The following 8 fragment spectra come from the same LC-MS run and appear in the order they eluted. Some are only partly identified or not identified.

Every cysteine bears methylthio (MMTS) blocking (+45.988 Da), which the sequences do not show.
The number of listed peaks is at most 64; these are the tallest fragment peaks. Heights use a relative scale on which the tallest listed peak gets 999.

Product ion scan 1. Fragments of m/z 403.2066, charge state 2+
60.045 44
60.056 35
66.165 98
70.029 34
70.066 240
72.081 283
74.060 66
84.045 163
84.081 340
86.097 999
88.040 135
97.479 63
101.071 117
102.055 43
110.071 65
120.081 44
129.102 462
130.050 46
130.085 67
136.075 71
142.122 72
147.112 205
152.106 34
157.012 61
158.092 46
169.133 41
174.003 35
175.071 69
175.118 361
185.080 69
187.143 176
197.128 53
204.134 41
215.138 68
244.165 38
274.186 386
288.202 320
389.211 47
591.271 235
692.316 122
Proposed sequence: LTSDDVR
Confidence in the match: confident, 98%
Calculated mass: 804.3977 Da; Explained intensity: 51%; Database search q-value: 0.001
Explained peaks:
60.05  Imm-S
72.08  Imm-V
74.06  Imm-T
86.10  Imm-L/I
88.04  Imm-D
158.09  y1-NH3
175.12  y1
187.14  a2
197.13  b2-H2O
215.14  b2
274.19  y2
389.21  y3
591.27  y5
692.32  y6

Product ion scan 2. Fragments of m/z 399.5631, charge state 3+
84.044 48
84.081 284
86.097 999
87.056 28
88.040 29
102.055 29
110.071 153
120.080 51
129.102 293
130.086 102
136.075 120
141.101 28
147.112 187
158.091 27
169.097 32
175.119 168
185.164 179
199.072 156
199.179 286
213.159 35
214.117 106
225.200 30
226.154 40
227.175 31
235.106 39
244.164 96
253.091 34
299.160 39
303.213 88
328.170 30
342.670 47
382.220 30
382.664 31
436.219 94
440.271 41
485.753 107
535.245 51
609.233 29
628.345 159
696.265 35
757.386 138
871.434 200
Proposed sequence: ILVNESTHKR
Confidence in the match: confident, 99%
Calculated mass: 1195.6673 Da; Explained intensity: 68%; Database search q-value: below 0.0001
Explained peaks:
84.04  Imm-E-H2O
84.08  Imm-K-NH3
86.10  Imm-L/I
87.06  Imm-N
102.06  Imm-E
110.07  Imm-H
158.09  y1-NH3
175.12  y1
185.16  internal LV-CO
199.18  a2
213.16  internal LV
214.12  internal VN
227.18  b2
303.21  y2
436.22  y7²⁺
440.27  y3
485.75  y8²⁺
628.35  y5
757.39  y6
871.43  y7

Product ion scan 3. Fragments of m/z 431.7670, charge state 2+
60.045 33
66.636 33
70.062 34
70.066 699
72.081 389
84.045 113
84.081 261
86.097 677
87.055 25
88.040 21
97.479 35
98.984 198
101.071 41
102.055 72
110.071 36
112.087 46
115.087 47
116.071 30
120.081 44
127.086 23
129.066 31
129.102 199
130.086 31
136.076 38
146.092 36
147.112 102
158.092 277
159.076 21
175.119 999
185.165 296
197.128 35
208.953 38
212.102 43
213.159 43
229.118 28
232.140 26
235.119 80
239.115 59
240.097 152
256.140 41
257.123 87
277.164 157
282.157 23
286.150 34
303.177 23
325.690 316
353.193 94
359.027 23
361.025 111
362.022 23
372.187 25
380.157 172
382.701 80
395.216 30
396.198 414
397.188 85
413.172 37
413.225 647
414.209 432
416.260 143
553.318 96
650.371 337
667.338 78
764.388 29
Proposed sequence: LVPHQLR
Confidence in the match: likely, 80%
Close rivals: another sequence or form (unlikely, 20%)
Explained peaks:
70.07  Imm-P
72.08  Imm-V
84.05  Imm-Q-NH3
86.10  Imm-L/I
101.07  Imm-Q
110.07  Imm-H
112.09  Imm-R-NH3
158.09  y1-NH3
175.12  y1
185.17  a2
197.13  internal VP
213.16  b2
235.12  internal PH
277.16  y4²⁺
325.69  y5²⁺
416.26  y3
553.32  y4
650.37  y5

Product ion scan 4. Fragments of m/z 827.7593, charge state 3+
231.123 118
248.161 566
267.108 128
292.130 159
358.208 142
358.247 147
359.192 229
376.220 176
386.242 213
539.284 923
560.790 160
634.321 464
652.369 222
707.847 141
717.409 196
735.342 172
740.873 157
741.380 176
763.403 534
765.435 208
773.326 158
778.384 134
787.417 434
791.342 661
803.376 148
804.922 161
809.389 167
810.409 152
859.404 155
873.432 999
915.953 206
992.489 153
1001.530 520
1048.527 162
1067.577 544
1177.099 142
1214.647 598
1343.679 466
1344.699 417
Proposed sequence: KGSITAAEDKHEFSQSIIYQTK
Confidence in the match: confident, 99%
Calculated mass: 2480.2547 Da; Explained intensity: 65%; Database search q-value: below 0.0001
Explained peaks:
248.16  y2
267.11  internal HE
292.13  internal YQ
358.21  y3-H2O
358.25  a4
359.19  y3-NH3
376.22  y3
386.24  b4
539.28  y4
560.79  b11-H2O²⁺
634.32  b12²⁺
652.37  y5
707.85  b13²⁺
740.87  y12²⁺
741.38  b8-NH3
804.92  y13²⁺
873.43  b9
1001.53  b10
1048.53  y18²⁺
1067.58  y9
1177.10  y21²⁺
1214.65  y10
1343.68  y11

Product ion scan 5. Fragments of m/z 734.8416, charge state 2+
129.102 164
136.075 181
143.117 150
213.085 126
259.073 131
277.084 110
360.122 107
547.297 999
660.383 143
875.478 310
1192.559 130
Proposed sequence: EM(ox)TTDSQLPGFAR
Confidence in the match: probable, 90%
Calculated mass: 1467.6664 Da; Explained intensity: 75%; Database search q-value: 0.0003
Explained peaks:
213.09  b2-CH4SO
259.07  b2-H2O
277.08  b2
360.12  b3-H2O
547.30  y5
660.38  y6
875.48  y8

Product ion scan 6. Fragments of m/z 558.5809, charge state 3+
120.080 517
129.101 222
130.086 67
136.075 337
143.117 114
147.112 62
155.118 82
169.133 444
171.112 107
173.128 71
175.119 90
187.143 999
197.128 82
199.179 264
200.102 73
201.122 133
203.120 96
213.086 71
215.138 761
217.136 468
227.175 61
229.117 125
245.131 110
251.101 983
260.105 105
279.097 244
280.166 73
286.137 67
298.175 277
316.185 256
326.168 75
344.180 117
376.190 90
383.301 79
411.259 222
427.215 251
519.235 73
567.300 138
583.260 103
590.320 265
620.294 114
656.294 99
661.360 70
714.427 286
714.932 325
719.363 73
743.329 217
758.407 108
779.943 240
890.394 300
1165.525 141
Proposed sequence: DYVMGAFFSHDQEK
Confidence in the match: confident, 99%
Calculated mass: 1672.7192 Da; Explained intensity: 32%; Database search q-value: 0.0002
Explained peaks:
120.08  Imm-F
129.10  y1-H2O
130.09  y1-NH3
136.08  Imm-Y
147.11  y1
251.10  a2
260.11  internal MGA
279.10  b2
519.24  y4
583.26  y10²⁺
656.29  y5
743.33  y6
890.39  y7
1165.53  y10

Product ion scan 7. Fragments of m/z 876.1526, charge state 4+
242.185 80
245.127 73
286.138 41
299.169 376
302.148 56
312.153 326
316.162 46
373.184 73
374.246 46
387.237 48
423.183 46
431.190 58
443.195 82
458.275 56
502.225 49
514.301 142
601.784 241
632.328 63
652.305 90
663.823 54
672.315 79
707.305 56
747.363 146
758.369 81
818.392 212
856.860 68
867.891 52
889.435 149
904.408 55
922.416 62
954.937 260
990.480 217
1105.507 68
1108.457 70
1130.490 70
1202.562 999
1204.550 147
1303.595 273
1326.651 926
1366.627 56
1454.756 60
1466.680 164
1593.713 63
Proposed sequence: IGPFADASYKEGEVEPVDMYTPDTAADEEARK
Confidence in the match: probable, 90%
Calculated mass: 3500.5930 Da; Explained intensity: 63%; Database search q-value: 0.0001
Explained peaks:
245.13  internal PF
286.14  internal GEV
302.15  internal GPF
312.15  internal PVD
316.16  internal PFA
373.18  internal GPFA
374.25  y3
431.19  internal PFAD
443.20  internal PVDM
502.23  internal PFADA
601.78  y11²⁺
632.33  y5
652.31  y12²⁺
707.31  internal PVDMYT
747.36  y6
818.39  y7
856.86  y15²⁺
889.44  y8
904.41  b9-H2O
922.42  b9
954.94  y17²⁺
990.48  y9
1105.51  y10
1202.56  y11
1303.60  y12
1466.68  y13
1593.71  b15

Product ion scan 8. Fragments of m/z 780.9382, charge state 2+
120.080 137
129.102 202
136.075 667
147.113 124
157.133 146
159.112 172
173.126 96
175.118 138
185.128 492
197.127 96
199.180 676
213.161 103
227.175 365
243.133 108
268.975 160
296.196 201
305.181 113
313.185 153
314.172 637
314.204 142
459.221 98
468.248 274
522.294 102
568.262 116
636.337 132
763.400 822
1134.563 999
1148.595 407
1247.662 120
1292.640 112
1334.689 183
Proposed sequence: LLSVDGNLLNFEVK
Confidence in the match: probable, 90%
Calculated mass: 1559.8559 Da; Explained intensity: 34%; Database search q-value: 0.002
Explained peaks:
120.08  Imm-F
129.10  y1-H2O
147.11  y1
199.18  a2
227.18  b2
296.20  b3-H2O
314.20  b3
522.29  y4
636.34  y5
1148.60  y10
1247.66  y11
1334.69  y12

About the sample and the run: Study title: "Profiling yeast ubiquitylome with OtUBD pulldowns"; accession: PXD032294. Species sampled: Saccharomyces cerevisiae. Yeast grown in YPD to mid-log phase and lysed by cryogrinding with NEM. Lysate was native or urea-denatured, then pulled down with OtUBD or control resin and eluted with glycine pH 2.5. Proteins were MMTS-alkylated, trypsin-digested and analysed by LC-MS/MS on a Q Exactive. Sample details: material: whole cell lysate, affinity pulldown eluate; medium: YPD; time: mid-exponential phase. Enzyme: trypsin. Analysis was carried out on Q Exactive.